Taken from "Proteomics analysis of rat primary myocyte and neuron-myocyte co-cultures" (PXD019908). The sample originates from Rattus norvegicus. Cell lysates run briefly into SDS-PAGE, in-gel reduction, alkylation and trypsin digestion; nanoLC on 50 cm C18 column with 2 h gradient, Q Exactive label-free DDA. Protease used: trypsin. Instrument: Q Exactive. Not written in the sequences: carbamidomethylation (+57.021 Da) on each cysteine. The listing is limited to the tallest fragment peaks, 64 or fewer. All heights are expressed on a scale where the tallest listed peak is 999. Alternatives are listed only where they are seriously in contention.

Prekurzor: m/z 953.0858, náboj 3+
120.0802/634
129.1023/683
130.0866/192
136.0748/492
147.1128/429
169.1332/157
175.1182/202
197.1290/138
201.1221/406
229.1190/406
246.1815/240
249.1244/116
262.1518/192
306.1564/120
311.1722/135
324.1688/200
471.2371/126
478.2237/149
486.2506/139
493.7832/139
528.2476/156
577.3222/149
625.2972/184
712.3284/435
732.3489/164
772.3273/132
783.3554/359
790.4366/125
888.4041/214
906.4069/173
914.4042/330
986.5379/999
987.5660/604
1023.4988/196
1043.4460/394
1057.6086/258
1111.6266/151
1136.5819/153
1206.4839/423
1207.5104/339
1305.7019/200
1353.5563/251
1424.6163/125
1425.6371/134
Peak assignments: 175.1182 (y1 +R); 262.1518 (y2 +S); 478.2237 (y4 +SE); 625.2972 (y5 +F); 712.3284 (y6 +S); 783.3554 (y7 +A); 914.4042 (y8 +M); 1043.4460 (y9 +E); 1353.5563 (y11 +FY); 1424.6163 (y12 +A); 324.1688 (b3 +SVH); 471.2371 (b4 +F); 528.2476 (b5 +G); 732.3489 (b7 +GF); 906.4069 (b9 +SS); 306.1564 (b3-H2O); 888.4041 (b9-H2O); 120.0802 (F immonium); 136.0748 (Y immonium)
First choice: SVHFGGFSSPGTSGQAFYEMASFSESR (secure)
Mods: none | Chemical formula: C126H177N33O42S | Share of listed intensity explained: 41% | Bond coverage: 15 of 26 | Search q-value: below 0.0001 | Protein match: 1-phosphatidylinositol 4,5-bisphosphate phosphodiesterase delta-1 (Plcd1, P10688) | Location: 501-527